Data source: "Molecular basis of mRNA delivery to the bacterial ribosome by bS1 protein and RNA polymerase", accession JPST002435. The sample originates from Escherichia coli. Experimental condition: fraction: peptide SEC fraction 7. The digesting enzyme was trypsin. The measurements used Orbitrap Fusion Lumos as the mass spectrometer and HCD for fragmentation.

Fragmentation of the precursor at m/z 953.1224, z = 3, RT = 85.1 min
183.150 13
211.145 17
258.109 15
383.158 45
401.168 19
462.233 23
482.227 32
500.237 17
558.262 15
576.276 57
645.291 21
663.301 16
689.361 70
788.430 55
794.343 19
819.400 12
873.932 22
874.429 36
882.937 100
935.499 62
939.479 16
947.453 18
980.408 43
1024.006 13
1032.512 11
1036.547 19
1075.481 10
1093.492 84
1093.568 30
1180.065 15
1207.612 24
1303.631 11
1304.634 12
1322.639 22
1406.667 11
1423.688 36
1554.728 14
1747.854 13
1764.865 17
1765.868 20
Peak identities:
ion	m/z
IP-28 internal	183.15
IP internal	211.15
b2	258.11
b3-18	383.16
b3	401.17
y4	462.23
b4-18	482.23
b4	500.24
y5-18	558.26
y5	576.28
b5-18	645.29
b5	663.30
y6	689.36
y7	788.43
b6	794.34
y16-18^2+	873.93
y16-17^2+	874.43
y16^2+	882.94
y8	935.50
y17^2+	939.48
precursor-17^3+	947.45
b8	980.41
y19-17^2+	1024.01
y19^2+	1032.51
y9	1036.55
b9-18	1075.48
b9	1093.49
y10	1093.57
y11	1207.61
b11	1303.63
y12-18	1304.63
y12	1322.64
y13-17	1406.67
y13	1423.69
y14	1554.73
y16-17	1747.85
y16	1764.87
y16 M+1	1765.87
Sequence: EQE[Methyl]VYMGEIPLMTDNGTFVINGTER
Reliability: favoured
Could also be: E[Methyl]QEVYMGEIPLMTDNGTFVINGTER - outside chance
Positional isomers that this scan does not fully resolve.
Protein's organism: Escherichia coli
Precursor neutral mass: 2856.345 Da